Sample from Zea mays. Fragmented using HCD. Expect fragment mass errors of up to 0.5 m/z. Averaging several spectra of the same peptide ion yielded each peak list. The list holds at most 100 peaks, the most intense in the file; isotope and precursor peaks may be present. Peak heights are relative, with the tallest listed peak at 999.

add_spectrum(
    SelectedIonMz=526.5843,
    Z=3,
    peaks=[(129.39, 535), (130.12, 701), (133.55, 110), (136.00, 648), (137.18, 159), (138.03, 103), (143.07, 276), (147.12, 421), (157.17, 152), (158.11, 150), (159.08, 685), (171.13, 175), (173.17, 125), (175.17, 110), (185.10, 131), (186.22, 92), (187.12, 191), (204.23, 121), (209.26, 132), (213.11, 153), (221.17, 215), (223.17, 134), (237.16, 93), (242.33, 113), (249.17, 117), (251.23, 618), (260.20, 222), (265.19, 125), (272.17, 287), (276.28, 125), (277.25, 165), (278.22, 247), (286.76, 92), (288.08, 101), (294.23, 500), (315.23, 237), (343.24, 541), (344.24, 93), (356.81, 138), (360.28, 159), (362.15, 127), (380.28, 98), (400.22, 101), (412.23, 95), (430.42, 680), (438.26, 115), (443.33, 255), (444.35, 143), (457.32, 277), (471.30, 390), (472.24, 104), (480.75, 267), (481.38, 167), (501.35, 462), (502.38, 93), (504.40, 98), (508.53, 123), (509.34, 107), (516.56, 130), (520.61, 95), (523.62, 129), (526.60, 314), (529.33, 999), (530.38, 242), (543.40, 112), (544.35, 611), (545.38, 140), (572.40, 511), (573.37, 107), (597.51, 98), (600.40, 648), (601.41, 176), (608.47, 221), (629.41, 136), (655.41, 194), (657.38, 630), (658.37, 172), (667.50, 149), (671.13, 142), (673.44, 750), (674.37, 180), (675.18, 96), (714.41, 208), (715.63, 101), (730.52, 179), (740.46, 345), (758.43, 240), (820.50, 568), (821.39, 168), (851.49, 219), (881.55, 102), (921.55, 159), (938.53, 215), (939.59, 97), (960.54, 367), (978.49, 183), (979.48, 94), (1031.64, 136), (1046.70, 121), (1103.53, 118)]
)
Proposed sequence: RDAWAGTFESYFK [0.99]
Modifications: none; Elemental formula: C74H100N18O21; Theoretical neutral mass: 1576.7310 Da; Explained intensity: 48%
Matched peaks: {"130.12": "y1-NH3", "136.00": "immonium Y", "147.12": "y1", "159.08": "immonium W", "265.19": "b4^2+", "272.17": "b2", "276.28": "y2-H2O", "277.25": "y2-NH3", "294.23": "y2", "315.23": "a3", "343.24": "b3", "457.32": "y3", "529.33": "b4", "530.38": "b4 13C", "544.35": "y4", "545.38": "y4 13C", "600.40": "b5", "601.41": "b5 13C", "655.41": "y5-H2O", "657.38": "b6", "658.37": "b6 13C", "673.44": "y5", "674.37": "y5 13C", "740.46": "b7-H2O", "758.43": "b7", "820.50": "y6", "821.39": "y6 13C", "921.55": "y7", "978.49": "y8", "979.48": "y8 13C", "1103.53": "b10-H2O"}